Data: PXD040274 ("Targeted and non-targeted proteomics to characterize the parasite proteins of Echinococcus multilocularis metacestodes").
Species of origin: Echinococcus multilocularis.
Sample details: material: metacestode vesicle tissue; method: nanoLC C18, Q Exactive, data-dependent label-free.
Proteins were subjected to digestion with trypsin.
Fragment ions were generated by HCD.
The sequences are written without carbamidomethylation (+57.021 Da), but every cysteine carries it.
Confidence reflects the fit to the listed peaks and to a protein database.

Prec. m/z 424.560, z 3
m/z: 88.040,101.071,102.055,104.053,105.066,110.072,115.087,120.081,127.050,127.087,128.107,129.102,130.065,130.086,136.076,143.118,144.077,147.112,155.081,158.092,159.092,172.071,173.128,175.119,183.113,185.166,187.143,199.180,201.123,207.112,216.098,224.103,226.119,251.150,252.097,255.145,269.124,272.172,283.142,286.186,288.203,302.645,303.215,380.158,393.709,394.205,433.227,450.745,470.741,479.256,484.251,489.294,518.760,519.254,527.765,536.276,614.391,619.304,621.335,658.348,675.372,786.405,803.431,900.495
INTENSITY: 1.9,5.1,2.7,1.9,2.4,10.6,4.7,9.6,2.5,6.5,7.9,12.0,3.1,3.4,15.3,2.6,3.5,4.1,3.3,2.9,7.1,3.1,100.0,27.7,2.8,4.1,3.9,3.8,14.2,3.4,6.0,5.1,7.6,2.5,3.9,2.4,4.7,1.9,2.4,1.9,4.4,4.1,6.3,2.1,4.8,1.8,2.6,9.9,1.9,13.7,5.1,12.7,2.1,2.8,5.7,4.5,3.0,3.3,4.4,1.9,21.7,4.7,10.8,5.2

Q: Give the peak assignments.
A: 175.119 = y1 +R; 303.215 = y2 +K; 489.294 = y3 +W; 675.372 = y4 +W; 803.431 = y5 +Q; 450.745 = y6(2+) +P; 479.256 = y7(2+) +G; 536.276 = y8(2+) +N; 201.123 = b2 +SI; 158.092 = y1-17; 286.186 = y2-17; 658.348 = y4-17; 786.405 = y5-17; 393.709 = y5-17(2+); 470.741 = y7-17(2+); 527.765 = y8-17(2+); 183.113 = b2-18; 173.128 = a2; 127.087 = internal-GP-28; 144.077 = internal-NG-28; 155.081 = internal-GP; 172.071 = internal-NG; 226.119 = internal-PQ; 269.124 = internal-NGP; 283.142 = internal-GPQ; 101.071 = Imm-Q; 159.092 = Imm-W

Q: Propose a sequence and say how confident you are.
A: SINGPQWWKR (prob. 0.99)

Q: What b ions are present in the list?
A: b2.

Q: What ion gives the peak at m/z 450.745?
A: Identity of m/z 450.745: y6(2+) - the last 6 residues (PQWWKR), charge 2+.

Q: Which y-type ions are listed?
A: y1, y2, y3, y4, y5, y6, y7 and y8.